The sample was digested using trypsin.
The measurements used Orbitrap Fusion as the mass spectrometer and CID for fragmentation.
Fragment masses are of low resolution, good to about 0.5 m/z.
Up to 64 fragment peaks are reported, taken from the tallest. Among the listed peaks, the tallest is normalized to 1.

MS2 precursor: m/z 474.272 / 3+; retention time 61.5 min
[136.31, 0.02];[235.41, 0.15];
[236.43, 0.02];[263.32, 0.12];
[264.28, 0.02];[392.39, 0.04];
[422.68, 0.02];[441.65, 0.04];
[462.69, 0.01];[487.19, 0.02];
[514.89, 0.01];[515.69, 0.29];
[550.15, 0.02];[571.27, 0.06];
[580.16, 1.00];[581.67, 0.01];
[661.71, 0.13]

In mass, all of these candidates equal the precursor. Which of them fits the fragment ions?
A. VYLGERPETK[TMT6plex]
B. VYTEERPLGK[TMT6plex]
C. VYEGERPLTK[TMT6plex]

VYEGERPLTK[TMT6plex] (C).

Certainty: high, 99%
Peak assignments:
| m/z | ion |
|---|---|
| 263.32 | b2 |
| 392.39 | b3 |
| 487.19 | y6++ |
| 515.69 | y7++ |
| 580.16 | y8++ |
| 661.71 | y9++ |